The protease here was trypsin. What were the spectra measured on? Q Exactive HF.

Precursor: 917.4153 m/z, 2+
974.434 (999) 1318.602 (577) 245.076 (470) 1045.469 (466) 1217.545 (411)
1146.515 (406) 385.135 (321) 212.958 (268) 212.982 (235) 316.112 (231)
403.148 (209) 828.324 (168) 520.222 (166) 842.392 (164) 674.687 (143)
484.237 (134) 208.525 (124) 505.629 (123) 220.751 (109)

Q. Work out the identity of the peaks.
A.
y4: 520.22
y8: 974.43
y9 +A: 1045.47
y10 +T: 1146.52
y11 +A: 1217.55
y12 +T: 1318.60
b2 +DE: 245.08
b3 +A: 316.11
b4 +S: 403.15
b4-18: 385.14
b9-18: 842.39

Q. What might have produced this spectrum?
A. {"DEASLTATAPELDDEEK": "confident, 99%"}

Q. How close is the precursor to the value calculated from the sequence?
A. The calculated m/z is 917.4155, so the error is -0.2 ppm.

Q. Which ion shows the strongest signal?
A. Ion: y8. m/z: 974.434. Corresponds to the last 8 residues (PELDDEEK), charge 1+.

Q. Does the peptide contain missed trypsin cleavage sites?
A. Zero missed sites.